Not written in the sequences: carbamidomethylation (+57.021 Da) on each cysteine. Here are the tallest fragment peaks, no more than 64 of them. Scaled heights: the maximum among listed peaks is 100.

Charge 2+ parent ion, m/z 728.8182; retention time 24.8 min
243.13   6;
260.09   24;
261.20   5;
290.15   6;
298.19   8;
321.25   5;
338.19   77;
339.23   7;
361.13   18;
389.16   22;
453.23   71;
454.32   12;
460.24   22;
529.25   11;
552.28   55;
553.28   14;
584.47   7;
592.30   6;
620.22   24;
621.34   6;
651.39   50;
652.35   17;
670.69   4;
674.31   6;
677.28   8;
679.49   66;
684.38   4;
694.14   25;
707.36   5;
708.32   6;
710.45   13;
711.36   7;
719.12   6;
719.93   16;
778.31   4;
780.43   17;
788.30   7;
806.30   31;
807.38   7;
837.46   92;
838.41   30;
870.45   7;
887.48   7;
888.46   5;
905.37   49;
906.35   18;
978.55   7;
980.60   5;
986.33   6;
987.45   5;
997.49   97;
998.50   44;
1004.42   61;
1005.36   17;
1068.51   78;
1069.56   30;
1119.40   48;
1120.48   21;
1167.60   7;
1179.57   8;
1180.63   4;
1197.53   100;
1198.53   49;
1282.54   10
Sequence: VCEACGEVVDYR
Posterior probability: 0.99
Molecular formula: C59H93N17O22S2
Calculated mass: 1455.6123 Da
Mass error: +6.6 ppm
Share of listed intensity explained: 90%
Backbone bonds with an ion: 11 of 11
Protein: Non-homologous end joining protein Ku (mku, P9WKD9)
Measured neutral mass: 1455.622 Da
Assignments: 243.13 b_2-NH3, 260.09 b_2, 321.25 y_2-NH3, 338.19 y_2, 361.13 a_3, 389.16 b_3, 453.23 y_3, 454.32 y_3 13C, 460.24 b_4, 552.28 y_4, 553.28 y_4 13C, 592.30 a_5, 620.22 b_5, 621.34 b_5 13C, 651.39 y_5, 652.35 y_5 13C, 677.28 b_6, 679.49 y_11²⁺, 719.93 precursor-H2O²⁺, 778.31 a_7, 780.43 y_6, 788.30 b_7-H2O, 806.30 b_7, 807.38 b_7 13C, 837.46 y_7, 838.41 y_7 13C, 887.48 b_8-H2O, 905.37 b_8, 906.35 b_8 13C, 986.33 b_9-H2O, 997.49 y_8, 998.50 y_8 13C, 1004.42 b_9, 1005.36 b_9 13C, 1068.51 y_9, 1069.56 y_9 13C, 1119.40 b_10, 1120.48 b_10 13C, 1179.57 y_10-H2O, 1180.63 y_10-H2O 13C, 1197.53 y_10, 1198.53 y_10 13C, 1282.54 b_11

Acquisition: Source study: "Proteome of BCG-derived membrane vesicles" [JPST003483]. Sample origin: Mycobacterium tuberculosis variant bovis BCG. Conditions of this sample: strain: BCG; material: membrane vesicles; extract: SDS-PAGE in-gel tryptic digest. The proteins underwent trypsin digestion. Acquired on LTQ Orbitrap Velos Pro. Fragment m/z values are accurate only to about 0.5.